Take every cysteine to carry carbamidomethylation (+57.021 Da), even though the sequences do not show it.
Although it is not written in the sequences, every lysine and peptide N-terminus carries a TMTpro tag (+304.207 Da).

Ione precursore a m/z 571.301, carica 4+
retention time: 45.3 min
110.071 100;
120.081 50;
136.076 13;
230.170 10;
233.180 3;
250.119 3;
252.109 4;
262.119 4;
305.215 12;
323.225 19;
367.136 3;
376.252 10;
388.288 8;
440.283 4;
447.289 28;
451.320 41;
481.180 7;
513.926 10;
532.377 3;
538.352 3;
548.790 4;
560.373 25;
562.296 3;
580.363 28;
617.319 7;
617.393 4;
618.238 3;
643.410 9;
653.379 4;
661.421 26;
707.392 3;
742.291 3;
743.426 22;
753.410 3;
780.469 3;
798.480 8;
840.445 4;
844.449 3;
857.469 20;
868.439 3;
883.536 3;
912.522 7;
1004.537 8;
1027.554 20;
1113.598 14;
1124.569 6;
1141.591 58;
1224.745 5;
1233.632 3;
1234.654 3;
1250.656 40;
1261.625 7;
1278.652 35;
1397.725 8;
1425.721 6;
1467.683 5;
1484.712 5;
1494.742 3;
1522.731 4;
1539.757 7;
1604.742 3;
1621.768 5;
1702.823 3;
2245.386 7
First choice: AALTHNDNHFNYEK (prob. 99%)
Mods: only the fixed ones
Theoretical neutral mass: 2281.1737 Da
Intensity explained: 86%
Cleavages seen: 13 of 13
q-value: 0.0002
Measured neutral mass: 2281.175 Da
Residues whose order the peaks leave open: none
Fragment matches:
110.071 100 <imm H>;
120.081 50 <imm F>;
136.076 13 <imm Y>;
230.170 10 <unassigned>;
233.180 3 <unassigned>;
250.119 3 <unassigned>;
252.109 4 <int(HN)>;
262.119 4 <int(FN)>;
305.215 12 <intact tag>;
323.225 19 <unassigned>;
367.136 3 <int(HND)>;
376.252 10 <b1>;
388.288 8 <unassigned>;
440.283 4 <unassigned>;
447.289 28 <b2>;
451.320 41 <y1>;
481.180 7 <int(HNDN)>;
513.926 10 <b11+++>;
532.377 3 <a3>;
538.352 3 <unassigned>;
548.790 4 <unassigned>;
560.373 25 <b3>;
562.296 3 <b8-H2O++>;
580.363 28 <y2>;
617.319 7 <unassigned>;
617.393 4 <unassigned>;
618.238 3 <unassigned>;
643.410 9 <b4-H2O>;
653.379 4 <unassigned>;
661.421 26 <b4>;
707.392 3 <unassigned>;
742.291 3 <unassigned>;
743.426 22 <y3>;
753.410 3 <unassigned>;
780.469 3 <b5-H2O>;
798.480 8 <b5>;
840.445 4 <y4-NH3>;
844.449 3 <unassigned>;
857.469 20 <y4>;
868.439 3 <unassigned>;
883.536 3 <unassigned>;
912.522 7 <b6>;
1004.537 8 <y5>;
1027.554 20 <b7>;
1113.598 14 <a8>;
1124.569 6 <b8-NH3>;
1141.591 58 <b8>;
1224.745 5 <unassigned>;
1233.632 3 <unassigned>;
1234.654 3 <unassigned>;
1250.656 40 <a9>;
1261.625 7 <b9-NH3>;
1278.652 35 <b9>;
1397.725 8 <a10>;
1425.721 6 <b10>;
1467.683 5 <y9-NH3>;
1484.712 5 <y9>;
1494.742 3 <unassigned>;
1522.731 4 <b11-NH3>;
1539.757 7 <b11>;
1604.742 3 <y10-NH3>;
1621.768 5 <y10>;
1702.823 3 <b12>;
2245.386 7 <unassigned>

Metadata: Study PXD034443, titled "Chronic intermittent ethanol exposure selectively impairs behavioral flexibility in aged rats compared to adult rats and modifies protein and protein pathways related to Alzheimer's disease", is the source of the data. Sampled organism(s): Rattus norvegicus. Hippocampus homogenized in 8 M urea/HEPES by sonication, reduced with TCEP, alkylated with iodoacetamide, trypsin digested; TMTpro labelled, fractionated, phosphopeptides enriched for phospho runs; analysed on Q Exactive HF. Sample details: material: hippocampus; time: young adult (8 weeks old at start); tmt mix: ethanol gavage and water gavage rats; fraction: 1. The protease here was trypsin. The instrument in this experiment was Q Exactive HF.